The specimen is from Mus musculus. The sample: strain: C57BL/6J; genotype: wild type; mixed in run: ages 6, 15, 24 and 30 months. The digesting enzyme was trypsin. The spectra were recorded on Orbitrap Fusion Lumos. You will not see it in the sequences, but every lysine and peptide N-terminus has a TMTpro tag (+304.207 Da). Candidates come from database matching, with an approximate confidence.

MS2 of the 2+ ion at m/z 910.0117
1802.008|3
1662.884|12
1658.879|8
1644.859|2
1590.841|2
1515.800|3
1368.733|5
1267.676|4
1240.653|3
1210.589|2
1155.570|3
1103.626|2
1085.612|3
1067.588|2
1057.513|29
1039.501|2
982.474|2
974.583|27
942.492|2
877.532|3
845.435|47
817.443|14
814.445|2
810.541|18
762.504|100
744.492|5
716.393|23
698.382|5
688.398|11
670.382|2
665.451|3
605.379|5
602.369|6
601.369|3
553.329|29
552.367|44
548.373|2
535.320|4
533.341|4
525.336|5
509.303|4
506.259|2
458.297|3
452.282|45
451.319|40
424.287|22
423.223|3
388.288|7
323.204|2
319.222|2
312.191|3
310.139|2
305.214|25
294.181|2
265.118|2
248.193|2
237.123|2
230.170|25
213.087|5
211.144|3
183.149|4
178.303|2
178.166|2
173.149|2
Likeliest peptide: FTYEPDPITK
Probability: 0.99
PTMs: only the fixed ones
Theoretical neutral mass: 1818.0060 Da
Share of listed intensity explained: 78%
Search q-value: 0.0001
From protein: Signal transducer and activator of transcription 1 (Stat1, P42225)
Protein positions: 287-296
Fragment ions:
mz,ion
183.149,int(PI-CO)
211.144,int(PI)
213.087,int(PD)
237.123,int(TY-CO)
265.118,int(TY)
294.181,int(PIT-H2O)
305.214,cleaved tag
310.139,int(PDP)
312.191,int(PIT)
423.223,int(PDPI)
424.287,a1
451.319,y1
452.282,b1
525.336,a2
535.320,b2-H2O
552.367,y2
553.329,b2
665.451,y3
688.398,a3
698.382,b3-H2O
716.393,b3
744.492,y4-H2O
762.504,y4
817.443,a4
845.435,b4
877.532,y5
942.492,b5
974.583,y6
1039.501,b6-H2O
1057.513,b6
1085.612,y7-H2O
1103.626,y7